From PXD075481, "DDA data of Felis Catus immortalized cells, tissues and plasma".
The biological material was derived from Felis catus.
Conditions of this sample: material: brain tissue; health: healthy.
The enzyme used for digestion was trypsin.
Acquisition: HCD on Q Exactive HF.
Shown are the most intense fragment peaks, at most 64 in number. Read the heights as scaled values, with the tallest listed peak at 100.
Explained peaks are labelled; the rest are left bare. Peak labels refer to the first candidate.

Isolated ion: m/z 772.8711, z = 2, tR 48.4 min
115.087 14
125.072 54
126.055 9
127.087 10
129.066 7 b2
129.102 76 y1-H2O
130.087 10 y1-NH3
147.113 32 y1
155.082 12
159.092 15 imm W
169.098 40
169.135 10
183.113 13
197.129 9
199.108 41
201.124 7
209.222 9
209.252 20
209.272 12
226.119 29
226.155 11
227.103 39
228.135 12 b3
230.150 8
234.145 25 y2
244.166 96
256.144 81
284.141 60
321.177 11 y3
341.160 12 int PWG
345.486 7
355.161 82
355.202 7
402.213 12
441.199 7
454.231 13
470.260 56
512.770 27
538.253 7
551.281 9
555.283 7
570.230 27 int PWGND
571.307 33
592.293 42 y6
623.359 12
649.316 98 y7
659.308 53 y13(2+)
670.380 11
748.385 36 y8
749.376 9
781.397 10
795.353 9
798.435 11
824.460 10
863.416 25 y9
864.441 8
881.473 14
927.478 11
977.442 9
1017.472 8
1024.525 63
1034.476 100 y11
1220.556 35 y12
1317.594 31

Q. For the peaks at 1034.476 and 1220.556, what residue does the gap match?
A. Observed 186.080, residue mass 186.079, matched to tryptophan (W).

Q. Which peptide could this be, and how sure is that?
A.
#1 GAVPWGNDVGPSSSSK [99%]